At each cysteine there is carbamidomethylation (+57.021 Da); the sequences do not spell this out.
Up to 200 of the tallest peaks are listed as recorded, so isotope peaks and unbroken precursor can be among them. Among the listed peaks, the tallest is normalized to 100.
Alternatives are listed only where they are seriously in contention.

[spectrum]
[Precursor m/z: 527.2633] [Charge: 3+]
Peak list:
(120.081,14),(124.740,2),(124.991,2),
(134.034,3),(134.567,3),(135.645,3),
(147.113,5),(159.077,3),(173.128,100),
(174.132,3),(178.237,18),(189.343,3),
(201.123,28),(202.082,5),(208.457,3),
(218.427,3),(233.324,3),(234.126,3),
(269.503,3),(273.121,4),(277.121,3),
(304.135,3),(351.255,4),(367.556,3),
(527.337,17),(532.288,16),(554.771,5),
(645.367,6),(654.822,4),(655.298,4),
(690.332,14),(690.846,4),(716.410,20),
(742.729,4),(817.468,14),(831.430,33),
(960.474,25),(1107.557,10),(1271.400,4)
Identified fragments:
- F immonium, 120.081
- y1, 147.113
- int AS, 159.077
- a2, 173.128
- a2 13C, 174.132
- b2, 201.123
- int SN, 202.082
- int ASN, 273.121
- int FE, 277.121
- y4, 532.288
- y5, 645.367
- y11++, 654.822
- y12++, 690.332
- y6, 716.410
- y7, 831.430
- y8, 960.474
- y9, 1107.557
Best match: SLASNFEDAITHFK
Confidence in the match: high
Calculated mass: 1578.7678 Da
Mass error: +0.2 ppm
Share of listed intensity explained: 73%
Bond coverage: 9 of 13
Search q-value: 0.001
Protein's organism: Trichoplusia ni
Observed mass: 1578.768 Da
Cleavage: one end was not made by the enzyme

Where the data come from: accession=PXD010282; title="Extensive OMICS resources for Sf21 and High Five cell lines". The study's record names Spodoptera frugiperda and Trichoplusia ni. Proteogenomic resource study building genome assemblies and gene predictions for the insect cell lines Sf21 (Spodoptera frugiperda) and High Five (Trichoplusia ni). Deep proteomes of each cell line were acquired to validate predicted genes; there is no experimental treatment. Sample conditions: strain: High Five; material: cells; extract: tryptic peptides, high pH reversed-phase prefractionated; method: MaxQuant Andromeda peak list, HCD FTMS. Digested with trypsin. Processing: isotope clusters collapsed and converted to charge 1; other peaks left as measured.